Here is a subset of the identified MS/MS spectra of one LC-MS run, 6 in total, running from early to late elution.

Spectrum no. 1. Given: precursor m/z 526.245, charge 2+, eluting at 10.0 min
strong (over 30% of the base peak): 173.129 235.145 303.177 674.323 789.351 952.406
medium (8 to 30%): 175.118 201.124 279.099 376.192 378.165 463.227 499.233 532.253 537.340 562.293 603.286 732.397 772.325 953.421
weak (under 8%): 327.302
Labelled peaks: 789.351 (y7+), 235.145 (a2+), 674.323 (y6+), 952.406 (y8+), 303.177 (y2+), 603.286 (y5+), 279.099 (int. YD), 532.253 (y4+), 175.118 (y1+), 378.165 (b3+), 772.325 (y7-NH3+)
Candidate peptides:
#1 VYDAANDQR - very strong
Bonds covered: 7 of 8
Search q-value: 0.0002

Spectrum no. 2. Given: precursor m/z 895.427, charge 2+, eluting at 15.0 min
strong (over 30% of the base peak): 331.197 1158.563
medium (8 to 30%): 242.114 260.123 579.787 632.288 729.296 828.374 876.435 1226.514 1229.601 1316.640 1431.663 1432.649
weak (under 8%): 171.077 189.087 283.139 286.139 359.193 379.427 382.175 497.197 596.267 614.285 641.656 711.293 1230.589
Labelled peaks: 1158.563 (y11+), 331.197 (y3+), 242.114 (b3-H2O+), 1431.663 (y14+), 1229.601 (y12+), 1316.640 (y13+), 260.123 (b3+), 876.435 (y8+), 579.787 (y11++), 632.288 (b7+), 286.139 (int. AVD), 283.139 (int. PGQ), 614.285 (b7-H2O+), 189.087 (b2+), 359.193 (b4+), 171.077 (b2-H2O+)
Candidate peptides:
#1 STAVDSAPGQSTEEVPSK - strong
Bonds covered: 8 of 17
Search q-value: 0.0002

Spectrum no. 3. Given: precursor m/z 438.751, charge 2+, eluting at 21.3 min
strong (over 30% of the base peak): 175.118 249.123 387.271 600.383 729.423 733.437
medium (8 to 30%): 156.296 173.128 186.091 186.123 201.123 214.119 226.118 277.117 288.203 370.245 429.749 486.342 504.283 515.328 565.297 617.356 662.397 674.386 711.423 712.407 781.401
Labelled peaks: 600.383 (y5+), 249.123 (a2+), 175.118 (y1+), 387.271 (y3+), 729.423 (y6+), 277.117 (b2+), 288.203 (y2+), 214.119 (int. NV), 486.342 (y4+), 370.245 (y3-NH3+), 712.407 (y6-NH3+), 429.749 (precursor-H2O++), 186.123 (int. NV-CO), 711.423 (y6-H2O+)
Candidate peptides:
#1 FENVVLR - very strong
Bonds covered: 6 of 6
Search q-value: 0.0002

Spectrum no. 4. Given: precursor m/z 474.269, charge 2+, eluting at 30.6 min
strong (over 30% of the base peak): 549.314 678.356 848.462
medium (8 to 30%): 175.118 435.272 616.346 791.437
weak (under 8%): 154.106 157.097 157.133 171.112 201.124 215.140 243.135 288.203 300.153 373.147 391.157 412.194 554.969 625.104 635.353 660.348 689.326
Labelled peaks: 848.462 (y7+), 678.356 (y5+), 549.314 (y4+), 791.437 (y6+), 175.118 (y1+), 435.272 (y3+), 157.097 (b2+), 288.203 (y2+), 215.140 (int. IE-CO), 243.135 (int. IE), 171.112 (int. GI), 300.153 (int. GIE)
Candidate peptides:
#1 VGIENFIR - very strong
Bonds covered: 7 of 7
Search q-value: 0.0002

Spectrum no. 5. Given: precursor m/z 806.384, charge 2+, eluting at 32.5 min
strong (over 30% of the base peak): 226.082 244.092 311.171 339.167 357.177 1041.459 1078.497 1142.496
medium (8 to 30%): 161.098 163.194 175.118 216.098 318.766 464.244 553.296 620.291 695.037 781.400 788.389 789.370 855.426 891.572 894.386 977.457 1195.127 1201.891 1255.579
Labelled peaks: 244.092 (b2+), 1142.496 (y9+), 1078.497 (y9-CH4SO+), 357.177 (b3+), 1041.459 (y8+), 226.082 (b2-H2O+), 339.167 (b3-H2O+), 894.386 (y7+), 553.296 (b5-H2O+), 1255.579 (y10+), 977.457 (y8-CH4SO+), 216.098 (a2+)
Candidate peptides:
#1 ENLLTFEDM[Oxidation]ENLK - strong
Bonds covered: 5 of 12
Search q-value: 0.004

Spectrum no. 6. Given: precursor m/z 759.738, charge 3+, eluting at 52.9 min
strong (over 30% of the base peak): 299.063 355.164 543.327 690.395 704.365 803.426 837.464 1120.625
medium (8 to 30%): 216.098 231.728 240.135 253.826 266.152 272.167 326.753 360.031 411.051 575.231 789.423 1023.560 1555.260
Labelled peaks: 543.327 (y5+), 837.464 (y7+), 690.395 (y6+), 803.426 (b8+), 704.365 (b7+), 355.164 (int. PAAD), 1120.625 (y10+), 272.167 (y5++), 240.135 (int. PAA), 1023.560 (y9+), 216.098 (b3+)
Candidate peptides:
#1 SGALEFVVPAADPSVFFPISAR - strong
Bonds covered: 8 of 21
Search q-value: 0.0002

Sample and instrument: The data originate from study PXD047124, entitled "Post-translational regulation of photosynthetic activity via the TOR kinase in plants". Sample organism: Nicotiana benthamiana. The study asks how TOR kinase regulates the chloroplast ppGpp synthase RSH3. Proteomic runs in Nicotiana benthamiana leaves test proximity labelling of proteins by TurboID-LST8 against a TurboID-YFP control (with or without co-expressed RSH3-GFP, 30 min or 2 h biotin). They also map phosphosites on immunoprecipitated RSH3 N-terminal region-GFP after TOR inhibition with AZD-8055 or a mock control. Cleaved with trypsin. The fragmentation method was HCD, and the measurements were made on Q Exactive.